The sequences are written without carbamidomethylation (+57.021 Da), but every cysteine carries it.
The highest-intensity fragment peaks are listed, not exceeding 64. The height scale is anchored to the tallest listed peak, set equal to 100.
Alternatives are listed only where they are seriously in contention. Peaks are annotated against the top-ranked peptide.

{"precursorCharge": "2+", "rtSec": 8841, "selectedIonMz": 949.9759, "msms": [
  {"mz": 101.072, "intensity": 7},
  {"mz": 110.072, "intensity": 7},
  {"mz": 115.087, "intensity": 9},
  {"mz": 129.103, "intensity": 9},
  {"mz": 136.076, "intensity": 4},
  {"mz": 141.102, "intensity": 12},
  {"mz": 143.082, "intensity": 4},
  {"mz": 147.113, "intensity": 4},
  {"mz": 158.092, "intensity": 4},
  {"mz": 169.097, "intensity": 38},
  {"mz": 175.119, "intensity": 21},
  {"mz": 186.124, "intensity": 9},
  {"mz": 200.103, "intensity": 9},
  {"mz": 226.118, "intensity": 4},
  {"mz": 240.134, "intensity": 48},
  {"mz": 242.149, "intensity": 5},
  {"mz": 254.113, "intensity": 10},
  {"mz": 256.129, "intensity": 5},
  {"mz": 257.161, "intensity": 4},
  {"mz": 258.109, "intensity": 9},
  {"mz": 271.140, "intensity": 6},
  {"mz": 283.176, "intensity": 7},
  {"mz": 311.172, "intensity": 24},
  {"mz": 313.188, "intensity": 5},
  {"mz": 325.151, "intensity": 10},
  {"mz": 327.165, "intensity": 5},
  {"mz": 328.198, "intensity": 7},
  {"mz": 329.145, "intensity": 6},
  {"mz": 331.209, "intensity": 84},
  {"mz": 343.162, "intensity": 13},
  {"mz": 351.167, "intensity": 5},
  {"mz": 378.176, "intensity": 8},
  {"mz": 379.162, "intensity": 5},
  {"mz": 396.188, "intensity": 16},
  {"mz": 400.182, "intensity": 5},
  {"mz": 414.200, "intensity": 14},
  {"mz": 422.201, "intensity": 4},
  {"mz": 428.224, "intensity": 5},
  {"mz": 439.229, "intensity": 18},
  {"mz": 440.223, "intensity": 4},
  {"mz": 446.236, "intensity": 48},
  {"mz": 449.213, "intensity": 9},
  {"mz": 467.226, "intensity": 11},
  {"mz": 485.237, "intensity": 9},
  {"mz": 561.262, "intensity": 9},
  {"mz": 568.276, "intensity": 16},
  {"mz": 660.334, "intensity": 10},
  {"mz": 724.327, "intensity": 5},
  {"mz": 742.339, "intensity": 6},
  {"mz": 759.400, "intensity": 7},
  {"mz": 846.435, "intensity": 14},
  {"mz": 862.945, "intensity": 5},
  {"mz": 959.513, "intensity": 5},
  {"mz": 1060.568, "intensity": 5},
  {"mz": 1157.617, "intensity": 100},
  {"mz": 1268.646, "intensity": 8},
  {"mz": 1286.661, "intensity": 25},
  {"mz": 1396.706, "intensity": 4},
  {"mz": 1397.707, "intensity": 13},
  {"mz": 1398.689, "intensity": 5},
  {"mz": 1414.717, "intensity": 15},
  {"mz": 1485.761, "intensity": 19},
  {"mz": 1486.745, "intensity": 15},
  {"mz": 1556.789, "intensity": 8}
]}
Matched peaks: 175.119 [y1 +R], 331.209 [y3 +GV], 446.236 [y4 +N(+0.98)], 561.262 [y5 +D], 660.334 [y6 +V], 759.400 [y7 +V], 846.435 [y8 +S], 959.513 [y9 +L], 1060.568 [y10 +T], 1157.617 [y11 +P], 1286.661 [y12 +E], 1414.717 [y13 +Q], 1485.761 [y14 +A], 1556.789 [y15 +A], 862.945 [y17^2+ +PA], 343.162 [b4], 414.200 [b5 +A], 485.237 [b6 +A], 742.339 [b8 +QE], 158.092 [y1-NH3], 257.161 [y2-NH3], 428.224 [y4-H2O], 1268.646 [y12-H2O], 1396.706 [y13-H2O], 254.113 [b3-H2O], 325.151 [b4-H2O], 396.188 [b5-H2O], 467.226 [b6-H2O], 724.327 [b8-H2O], 115.087 [internal AA-CO], 141.102 [internal PA-CO], 143.082 [internal AA], 169.097 [internal PA], 200.103 [internal AQ], 240.134 [internal PAA], 256.129 [internal SPA], 258.109 [internal QE], 271.140 [internal AAQ], 311.172 [internal PAAA], 327.165 [internal SPAA], 329.145 [internal AQE], 400.182 [internal AAQE], 439.229 [internal PAAAQ], 568.276 [internal PAAAQE], 101.072 [imm Q]
Peptide: SSPAAAQEPTLSVVDN(+0.98)GVR [99%]
Molecular formula: C79H131N23O31
Share of listed intensity explained: 85%
Backbone bonds with an ion: 15 of 18
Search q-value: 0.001
Protein: Ribonucleoside-diphosphate reductase (L490_4198, A0ABR4RHX3)
Residues: 143-161
Species: Bordetella bronchiseptica
Precursor neutral mass: 1897.937 Da
Stretches of unproven order: P3-A4, G17-V18

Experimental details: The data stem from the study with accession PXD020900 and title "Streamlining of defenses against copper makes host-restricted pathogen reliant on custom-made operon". Organism of origin: Bordetella bronchiseptica. Sample details: material: cells; medium: Stainer-Scholte medium. Proteins were subjected to digestion with trypsin. Mass spectrometer used: Q Exactive.